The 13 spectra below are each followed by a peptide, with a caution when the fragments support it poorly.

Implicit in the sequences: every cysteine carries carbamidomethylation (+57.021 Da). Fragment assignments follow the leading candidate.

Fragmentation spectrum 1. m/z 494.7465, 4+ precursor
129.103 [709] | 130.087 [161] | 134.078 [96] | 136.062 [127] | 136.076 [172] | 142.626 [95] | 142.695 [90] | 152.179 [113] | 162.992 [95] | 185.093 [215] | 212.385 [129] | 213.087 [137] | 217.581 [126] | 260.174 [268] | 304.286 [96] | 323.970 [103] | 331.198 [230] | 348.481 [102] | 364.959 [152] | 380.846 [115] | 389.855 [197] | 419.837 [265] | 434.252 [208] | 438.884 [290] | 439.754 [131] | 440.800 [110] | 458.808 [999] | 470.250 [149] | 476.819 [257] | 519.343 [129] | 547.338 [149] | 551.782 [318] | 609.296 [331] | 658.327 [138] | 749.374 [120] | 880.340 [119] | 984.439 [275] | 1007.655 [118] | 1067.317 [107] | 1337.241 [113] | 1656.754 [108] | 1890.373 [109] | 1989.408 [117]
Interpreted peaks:
| m/z | ion |
|---|---|
| 129.103 | y1-H2O |
| 130.087 | y1-NH3 |
| 136.076 | imm(Y) |
| 331.198 | y3 |
| 438.884 | y11^3 |
| 470.250 | y8^2 |
| 551.782 | y9^2 |
| 609.296 | y10^2 |
Candidate sequences:
1) KRPS[Phospho]LPDYPREPEPSK (fairly confident, 90%)
Monoisotopic mass: 1974.9564 Da
Explained intensity: 29%
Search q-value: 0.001
Source protein: ZZ-type domain-containing protein (A0A913X9F1)

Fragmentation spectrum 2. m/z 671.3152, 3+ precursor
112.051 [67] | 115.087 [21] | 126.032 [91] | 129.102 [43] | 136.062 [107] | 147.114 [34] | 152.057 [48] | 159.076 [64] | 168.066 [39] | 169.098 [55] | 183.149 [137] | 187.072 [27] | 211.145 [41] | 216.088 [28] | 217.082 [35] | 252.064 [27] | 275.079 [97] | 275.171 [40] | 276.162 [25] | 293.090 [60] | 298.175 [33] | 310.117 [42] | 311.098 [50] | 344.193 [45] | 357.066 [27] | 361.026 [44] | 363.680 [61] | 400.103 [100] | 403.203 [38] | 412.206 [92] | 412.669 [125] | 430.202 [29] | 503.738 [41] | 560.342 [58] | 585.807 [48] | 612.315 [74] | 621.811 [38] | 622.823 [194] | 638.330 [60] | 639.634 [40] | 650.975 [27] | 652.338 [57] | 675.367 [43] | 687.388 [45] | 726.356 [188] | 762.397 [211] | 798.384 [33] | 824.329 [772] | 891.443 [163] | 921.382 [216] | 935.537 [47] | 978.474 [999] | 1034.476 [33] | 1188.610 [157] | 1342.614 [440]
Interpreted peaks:
| m/z | ion |
|---|---|
| 129.102 | y1-H2O |
| 147.114 | y1 |
| 159.076 | a2 |
| 183.149 | internal-PL-CO |
| 187.072 | b2 |
| 211.145 | internal-PL |
| 217.082 | internal-SE |
| 275.171 | y2 |
| 298.175 | internal-PLS |
| 363.680 | b7-H3PO4^2 |
| 412.206 | b8-H3PO4^2 |
| 412.669 | b7^2 |
| 430.202 | b4 |
| 560.342 | y5 |
| 585.807 | y11-H2O^2 |
| 612.315 | b6-H3PO4 |
| 675.367 | y6 |
| 726.356 | b7-H3PO4 |
| 762.397 | y7 |
| 824.329 | b7 |
| 891.443 | y8 |
| 921.382 | b8 |
| 978.474 | y9 |
| 1034.476 | b9 |
| 1188.610 | y11 |
Candidate sequences:
1) ADRSS[Phospho]INPLSESDTALQK (fairly confident, 90%)
2) ADRS[Phospho]SINPLSESDTALQK (doubtful, 10%)
The site of the modification is ambiguous.
Monoisotopic mass: 2010.9259 Da
Explained intensity: 65%
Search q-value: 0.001
Source protein: EFR3-like protein (A0A913XYM0)

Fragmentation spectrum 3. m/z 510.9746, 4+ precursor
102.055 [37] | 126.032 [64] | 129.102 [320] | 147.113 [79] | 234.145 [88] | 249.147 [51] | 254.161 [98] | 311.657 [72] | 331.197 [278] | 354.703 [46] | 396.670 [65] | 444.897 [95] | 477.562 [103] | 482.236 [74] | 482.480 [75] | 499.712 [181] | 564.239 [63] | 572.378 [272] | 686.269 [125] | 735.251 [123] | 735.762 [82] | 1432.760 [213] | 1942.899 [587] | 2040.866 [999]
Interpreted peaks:
| m/z | ion |
|---|---|
| 102.055 | imm(E) |
| 129.102 | y1-H2O |
| 147.113 | y1 |
| 234.145 | y2 |
| 249.147 | b4^2 |
| 254.161 | b2 |
| 331.197 | y3 |
| 499.712 | b9-H3PO4^2 |
| 564.239 | b10-H3PO4^2 |
| 572.378 | y5 |
| 686.269 | b12-H3PO4^2 |
| 735.251 | b12^2 |
| 2040.866 | precursor |
Candidate sequences:
1) RPKDDSDS[Phospho]DEEDIKPSK (tentative, 50%)
2) RPKDDS[Phospho]DSDEEDIKPSK (tentative, 50%)
The site of the modification is ambiguous.

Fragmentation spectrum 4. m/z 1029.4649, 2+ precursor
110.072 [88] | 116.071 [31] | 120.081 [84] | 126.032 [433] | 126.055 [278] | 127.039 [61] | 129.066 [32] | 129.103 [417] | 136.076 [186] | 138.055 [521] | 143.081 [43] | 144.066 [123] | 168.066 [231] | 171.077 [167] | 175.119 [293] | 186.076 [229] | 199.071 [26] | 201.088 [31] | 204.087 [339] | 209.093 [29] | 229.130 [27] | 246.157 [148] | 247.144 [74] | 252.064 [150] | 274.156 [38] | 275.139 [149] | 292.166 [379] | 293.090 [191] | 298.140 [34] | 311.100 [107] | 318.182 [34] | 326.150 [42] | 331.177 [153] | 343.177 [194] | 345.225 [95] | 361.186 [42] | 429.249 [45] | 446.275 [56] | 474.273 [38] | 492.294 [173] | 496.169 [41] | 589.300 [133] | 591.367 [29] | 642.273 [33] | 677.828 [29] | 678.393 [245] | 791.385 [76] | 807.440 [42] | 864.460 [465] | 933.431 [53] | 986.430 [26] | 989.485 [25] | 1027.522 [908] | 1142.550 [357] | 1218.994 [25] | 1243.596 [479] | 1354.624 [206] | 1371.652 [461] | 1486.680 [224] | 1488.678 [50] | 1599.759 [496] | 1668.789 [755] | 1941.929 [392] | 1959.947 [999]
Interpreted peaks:
| m/z | ion |
|---|---|
| 120.081 | imm(F) |
| 136.076 | imm(Y) |
| 175.119 | y1 |
| 229.130 | y2-NH3 |
| 246.157 | y2 |
| 247.144 | internal-VF |
| 274.156 | b2-H2O |
| 275.139 | b2-NH3 |
| 292.166 | b2 |
| 318.182 | internal-FVA |
| 345.225 | y3 |
| 361.186 | b3-H3PO4 |
| 474.273 | b4-H3PO4 |
| 492.294 | y4 |
| 589.300 | b5-H3PO4 |
| 591.367 | y5 |
| 678.393 | y6 |
| 791.385 | y14-H2O^2 |
| 807.440 | y7 |
| 864.460 | y8 |
| 933.431 | b8-H3PO4 |
| 1027.522 | y9 |
| 1142.550 | y10 |
| 1243.596 | y11 |
| 1354.624 | y12-NH3 |
| 1371.652 | y12 |
| 1486.680 | y13 |
| 1599.759 | y14 |
| 1668.789 | y15-H3PO4 |
Candidate sequences:
1) KYS[Phospho]LDQTDYGESVFVAR (confident, 99%)
Monoisotopic mass: 2056.9143 Da
Explained intensity: 54%
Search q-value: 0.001
Source protein: SAM domain-containing protein (A0A913WTR3)

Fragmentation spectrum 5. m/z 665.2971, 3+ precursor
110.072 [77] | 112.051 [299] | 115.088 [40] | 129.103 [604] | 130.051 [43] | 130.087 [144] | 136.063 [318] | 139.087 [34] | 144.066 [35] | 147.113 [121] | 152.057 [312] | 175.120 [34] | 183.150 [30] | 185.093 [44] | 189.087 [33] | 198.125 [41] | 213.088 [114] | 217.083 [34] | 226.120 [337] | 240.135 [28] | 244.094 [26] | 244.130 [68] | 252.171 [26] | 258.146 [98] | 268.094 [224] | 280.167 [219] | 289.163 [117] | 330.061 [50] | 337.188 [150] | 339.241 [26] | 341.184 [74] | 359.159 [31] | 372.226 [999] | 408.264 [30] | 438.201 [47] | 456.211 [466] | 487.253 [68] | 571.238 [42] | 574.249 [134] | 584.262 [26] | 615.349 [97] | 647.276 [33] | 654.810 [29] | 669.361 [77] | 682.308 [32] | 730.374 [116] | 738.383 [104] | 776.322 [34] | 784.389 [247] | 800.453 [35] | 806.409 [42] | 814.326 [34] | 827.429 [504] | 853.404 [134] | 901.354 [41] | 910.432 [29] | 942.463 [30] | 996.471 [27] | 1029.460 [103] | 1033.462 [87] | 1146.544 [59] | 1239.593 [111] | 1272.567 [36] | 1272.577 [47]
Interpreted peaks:
| m/z | ion |
|---|---|
| 129.103 | y1-H2O |
| 130.087 | y1-NH3 |
| 147.113 | y1 |
| 189.087 | a2 |
| 217.083 | b2 |
| 244.094 | internal-GAD |
| 244.130 | y4^2 |
| 258.146 | y2-NH3 |
| 339.241 | internal-PLK |
| 341.184 | internal-PDK |
| 359.159 | internal-DKD |
| 372.226 | y3 |
| 456.211 | internal-DPDK |
| 487.253 | y4 |
| 615.349 | y5 |
| 730.374 | y6 |
| 827.429 | y7 |
| 942.463 | y8 |
| 1272.567 | y12 |
Candidate sequences:
1) DTS[Phospho]PLKSGADDPDKDPQK (fairly confident, 95%)
Monoisotopic mass: 1992.8677 Da
Explained intensity: 46%
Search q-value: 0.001
Source protein: Calcyclin-binding protein (A0A913WWL7)

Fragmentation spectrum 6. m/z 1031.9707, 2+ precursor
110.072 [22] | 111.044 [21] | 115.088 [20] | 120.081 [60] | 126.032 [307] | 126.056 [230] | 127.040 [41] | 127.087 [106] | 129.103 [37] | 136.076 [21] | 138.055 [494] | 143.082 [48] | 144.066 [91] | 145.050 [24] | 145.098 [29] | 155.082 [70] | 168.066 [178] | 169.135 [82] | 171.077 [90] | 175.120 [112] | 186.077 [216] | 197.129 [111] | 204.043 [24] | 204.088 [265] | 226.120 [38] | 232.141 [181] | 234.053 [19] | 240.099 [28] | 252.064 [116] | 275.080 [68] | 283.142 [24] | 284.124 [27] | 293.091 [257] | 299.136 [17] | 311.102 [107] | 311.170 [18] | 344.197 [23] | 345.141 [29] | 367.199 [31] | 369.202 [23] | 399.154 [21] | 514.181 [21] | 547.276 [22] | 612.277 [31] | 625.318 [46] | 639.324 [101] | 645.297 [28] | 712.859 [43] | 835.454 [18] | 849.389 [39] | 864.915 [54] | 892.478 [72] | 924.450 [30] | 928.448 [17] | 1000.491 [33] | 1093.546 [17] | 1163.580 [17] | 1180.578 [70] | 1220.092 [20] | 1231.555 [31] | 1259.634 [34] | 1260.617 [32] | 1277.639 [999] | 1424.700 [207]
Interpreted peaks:
| m/z | ion |
|---|---|
| 110.072 | imm(H) |
| 120.081 | imm(F) |
| 175.120 | y1 |
| 344.197 | internal-PVF |
| 345.141 | b4-H3PO4 |
| 369.202 | y3 |
| 547.276 | y11^2 |
| 625.318 | y6 |
| 639.324 | y13^2 |
| 712.859 | y14^2 |
| 835.454 | y8 |
| 892.478 | y9 |
| 1093.546 | y11 |
| 1180.578 | y12 |
| 1259.634 | y13-H2O |
| 1260.617 | y13-NH3 |
| 1277.639 | y13 |
| 1424.700 | y14 |
Candidate sequences:
1) S[Phospho]SSTPVFPSSNGPIGAQGHR (tentative, 45%)
2) SSST[Phospho]PVFPSSNGPIGAQGHR (doubtful, 35%)
3) SSS[Phospho]TPVFPSSNGPIGAQGHR (doubtful, 10%)
4) SS[Phospho]STPVFPSSNGPIGAQGHR (doubtful, 5%)
The site of the modification is ambiguous.
Source protein: PAN2-PAN3 deadenylation complex subunit PAN3 (PAN3, A0A913XWF5)

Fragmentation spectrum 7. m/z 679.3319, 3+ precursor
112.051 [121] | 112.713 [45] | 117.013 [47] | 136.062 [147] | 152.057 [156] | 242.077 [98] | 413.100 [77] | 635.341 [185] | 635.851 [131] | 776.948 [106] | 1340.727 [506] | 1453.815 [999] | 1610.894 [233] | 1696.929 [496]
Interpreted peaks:
| m/z | ion |
|---|---|
| 242.077 | b3-H3PO4 |
| 635.341 | y11^2 |
| 776.948 | y14^2 |
| 1340.727 | y12 |
| 1453.815 | y13 |
| 1696.929 | y16 |
Candidate sequences:
1) S[Phospho]GDSGVLAGNDLDLLRPTR (tentative, 55%)
2) SGDS[Phospho]GVLAGNDLDLLRPTR (doubtful, 35%)
The site of the modification is ambiguous.

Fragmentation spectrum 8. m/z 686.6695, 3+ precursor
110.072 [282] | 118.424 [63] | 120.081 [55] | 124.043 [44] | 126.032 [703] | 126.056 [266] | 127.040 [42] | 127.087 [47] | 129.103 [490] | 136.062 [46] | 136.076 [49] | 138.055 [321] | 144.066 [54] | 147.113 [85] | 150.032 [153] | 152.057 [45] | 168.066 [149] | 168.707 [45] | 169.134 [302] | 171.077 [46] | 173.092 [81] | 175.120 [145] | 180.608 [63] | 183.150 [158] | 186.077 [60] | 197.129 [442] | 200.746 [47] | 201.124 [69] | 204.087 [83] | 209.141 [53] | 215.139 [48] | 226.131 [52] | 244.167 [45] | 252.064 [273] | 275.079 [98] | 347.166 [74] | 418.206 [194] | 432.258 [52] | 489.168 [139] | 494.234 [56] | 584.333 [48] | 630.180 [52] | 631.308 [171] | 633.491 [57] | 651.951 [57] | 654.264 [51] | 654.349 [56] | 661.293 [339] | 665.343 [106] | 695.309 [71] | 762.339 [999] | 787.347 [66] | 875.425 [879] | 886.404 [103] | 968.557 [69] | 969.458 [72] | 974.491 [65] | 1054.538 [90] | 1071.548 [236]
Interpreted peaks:
| m/z | ion |
|---|---|
| 175.120 | y1 |
| 201.124 | a2 |
| 347.166 | y3 |
| 418.206 | y4 |
| 494.234 | b9^2 |
| 654.349 | internal-PVITNE |
| 661.293 | y6 |
| 762.339 | y7 |
| 787.347 | b7 |
| 875.425 | y8 |
| 969.458 | b9-H2O |
| 974.491 | y9 |
| 1071.548 | y10 |
Candidate sequences:
1) LDEDKDAVTPVITNEAGDR (confident, 99%)
Monoisotopic mass: 2056.9913 Da
Explained intensity: 36%
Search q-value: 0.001
Source protein: Protein disulfide-isomerase (A0A913YKW8)

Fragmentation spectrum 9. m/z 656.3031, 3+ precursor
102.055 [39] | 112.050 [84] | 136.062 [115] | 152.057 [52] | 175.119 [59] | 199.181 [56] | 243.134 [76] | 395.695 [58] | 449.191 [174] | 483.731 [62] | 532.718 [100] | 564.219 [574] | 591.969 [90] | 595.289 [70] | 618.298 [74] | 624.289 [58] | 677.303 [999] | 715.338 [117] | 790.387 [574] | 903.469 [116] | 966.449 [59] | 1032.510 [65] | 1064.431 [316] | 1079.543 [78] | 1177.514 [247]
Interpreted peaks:
| m/z | ion |
|---|---|
| 102.055 | imm(E) |
| 175.119 | y1 |
| 243.134 | internal-EI |
| 395.695 | y6^2 |
| 449.191 | y3 |
| 483.731 | b9-H3PO4^2 |
| 532.718 | b9^2 |
| 564.219 | b5 |
| 595.289 | b6-H3PO4 |
| 677.303 | y5 |
| 790.387 | y6 |
| 903.469 | y7 |
| 966.449 | b9-H3PO4 |
| 1032.510 | y8 |
| 1064.431 | b9 |
| 1079.543 | b10-H3PO4 |
| 1177.514 | b10 |
Candidate sequences:
1) NKS[Phospho]PGEIEELILDNCR (confident, 99%)
Monoisotopic mass: 1965.8867 Da
Explained intensity: 85%
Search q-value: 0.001
Source protein: Acidic leucine-rich nuclear phosphoprotein 32 family member A (A0A913Y9R4)

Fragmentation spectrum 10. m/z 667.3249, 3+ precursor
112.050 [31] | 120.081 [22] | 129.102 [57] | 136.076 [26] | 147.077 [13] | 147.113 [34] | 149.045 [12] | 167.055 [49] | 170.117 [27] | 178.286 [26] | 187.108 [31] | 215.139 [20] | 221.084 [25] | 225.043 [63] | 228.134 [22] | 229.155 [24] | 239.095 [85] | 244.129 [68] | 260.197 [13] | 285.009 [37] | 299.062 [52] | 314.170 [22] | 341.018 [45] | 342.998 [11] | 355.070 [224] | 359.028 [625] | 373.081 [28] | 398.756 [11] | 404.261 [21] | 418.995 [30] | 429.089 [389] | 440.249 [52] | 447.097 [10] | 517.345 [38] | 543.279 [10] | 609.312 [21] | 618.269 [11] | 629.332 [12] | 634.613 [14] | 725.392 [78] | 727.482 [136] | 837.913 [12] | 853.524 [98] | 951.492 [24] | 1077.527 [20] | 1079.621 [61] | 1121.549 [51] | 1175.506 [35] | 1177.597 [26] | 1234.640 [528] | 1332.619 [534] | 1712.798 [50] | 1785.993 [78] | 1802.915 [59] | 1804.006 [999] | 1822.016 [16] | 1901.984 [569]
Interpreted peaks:
| m/z | ion |
|---|---|
| 129.102 | y1-H2O |
| 147.113 | y1 |
| 187.108 | b2 |
| 398.756 | y7-H3PO4^2 |
| 404.261 | y3 |
| 517.345 | y4 |
| 725.392 | b7-H3PO4 |
| 727.482 | y6 |
| 853.524 | y8-H3PO4 |
| 1079.621 | y10-H3PO4 |
| 1175.506 | b11-H3PO4 |
| 1177.597 | y10 |
| 1802.915 | y16-H3PO4 |
Candidate sequences:
1) VSERLS[Phospho]APEGS[Phospho]PILTRK (leaning, 75%)
2) VS[Phospho]ERLSAPEGS[Phospho]PILTRK (doubtful, 15%)
The site of the modification is ambiguous.
Source protein: G-protein coupled receptors family 3 profile domain-containing protein (A0A913XEA7)

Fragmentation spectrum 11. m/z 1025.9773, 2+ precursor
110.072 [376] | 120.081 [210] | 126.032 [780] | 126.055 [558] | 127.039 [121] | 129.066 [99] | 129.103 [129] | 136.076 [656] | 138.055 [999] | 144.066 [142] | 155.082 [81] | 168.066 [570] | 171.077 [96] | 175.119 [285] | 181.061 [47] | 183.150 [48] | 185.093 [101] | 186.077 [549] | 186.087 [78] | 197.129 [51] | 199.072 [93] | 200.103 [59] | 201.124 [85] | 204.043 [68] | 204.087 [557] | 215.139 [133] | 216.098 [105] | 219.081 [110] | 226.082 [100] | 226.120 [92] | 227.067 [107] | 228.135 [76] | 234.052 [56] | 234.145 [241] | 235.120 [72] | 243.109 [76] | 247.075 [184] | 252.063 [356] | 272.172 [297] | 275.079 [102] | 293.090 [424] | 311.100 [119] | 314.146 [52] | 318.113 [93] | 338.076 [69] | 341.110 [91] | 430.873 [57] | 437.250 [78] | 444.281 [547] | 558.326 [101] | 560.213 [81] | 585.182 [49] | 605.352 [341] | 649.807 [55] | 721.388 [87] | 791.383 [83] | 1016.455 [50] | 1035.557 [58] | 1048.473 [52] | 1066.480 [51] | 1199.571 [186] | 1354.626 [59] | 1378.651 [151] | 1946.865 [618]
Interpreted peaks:
| m/z | ion |
|---|---|
| 129.103 | y1-H2O |
| 136.076 | imm(Y) |
| 219.081 | a2 |
| 234.145 | y2 |
| 247.075 | b2 |
| 318.113 | b3 |
| 444.281 | y4 |
| 558.326 | y5 |
| 560.213 | b5 |
| 721.388 | y6 |
| 1035.557 | y10 |
| 1378.651 | y13 |
Candidate sequences:
1) DMANQINNDGGSLYNPLSK (confident, 99%)
Monoisotopic mass: 2049.9426 Da
Explained intensity: 19%
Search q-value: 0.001

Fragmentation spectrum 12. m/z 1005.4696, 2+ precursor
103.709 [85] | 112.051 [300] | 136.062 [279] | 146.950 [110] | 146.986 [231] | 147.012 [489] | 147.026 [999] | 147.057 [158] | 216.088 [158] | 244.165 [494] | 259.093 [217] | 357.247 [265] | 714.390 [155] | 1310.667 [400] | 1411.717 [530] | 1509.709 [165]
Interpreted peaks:
| m/z | ion |
|---|---|
| 244.165 | y2 |
| 357.247 | y3 |
| 714.390 | y6 |
| 1310.667 | y12-H3PO4 |
| 1411.717 | y13-H3PO4 |
| 1509.709 | y13 |
Candidate sequences:
1) SAGDGLTGS[Phospho]EVELDEILPK (fairly confident, 90%)
Monoisotopic mass: 2008.9242 Da
Explained intensity: 40%
Source protein: Uncharacterized protein (A0A913YIH7)

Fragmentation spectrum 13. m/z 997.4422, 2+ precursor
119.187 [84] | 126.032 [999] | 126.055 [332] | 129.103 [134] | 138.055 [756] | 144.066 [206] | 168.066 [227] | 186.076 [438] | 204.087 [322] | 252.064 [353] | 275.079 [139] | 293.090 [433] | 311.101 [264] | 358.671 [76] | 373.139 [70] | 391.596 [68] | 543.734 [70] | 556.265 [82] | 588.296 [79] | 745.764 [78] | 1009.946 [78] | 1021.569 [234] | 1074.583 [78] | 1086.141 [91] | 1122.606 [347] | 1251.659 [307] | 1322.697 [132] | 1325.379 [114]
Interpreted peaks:
| m/z | ion |
|---|---|
| 129.103 | y1-H2O |
| 1021.569 | y9 |
| 1122.606 | y10 |
| 1251.659 | y11 |
| 1322.697 | y12 |
Candidate sequences:
1) S[Phospho]SSSENAETSENGFVLKK (doubtful, 20%)
2) SS[Phospho]SSENAETSENGFVLKK (doubtful, 10%)
3) SSSS[Phospho]ENAETSENGFVLKK (doubtful, 10%)
4) SSS[Phospho]SENAETSENGFVLKK (doubtful, 10%)
The site of the modification is ambiguous.

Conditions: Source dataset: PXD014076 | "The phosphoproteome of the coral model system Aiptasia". The analysed material came from Exaiptasia diaphana. Phosphoproteomics of the sea anemone Aiptasia comparing aposymbiotic (symbiont-free) and symbiotic anemones. Urea lysis, FASP trypsin/Lys-C digestion, high pH reversed-phase fractionation, TiO2 phosphopeptide enrichment, nanoLC on C18 with Q Exactive HF (DDA) or Orbitrap Fusion Lumos (DIA). Enzymatic digestion was performed using trypsin. Fragment m/z values are singly charged equivalents where a charge could be assigned, and as recorded otherwise.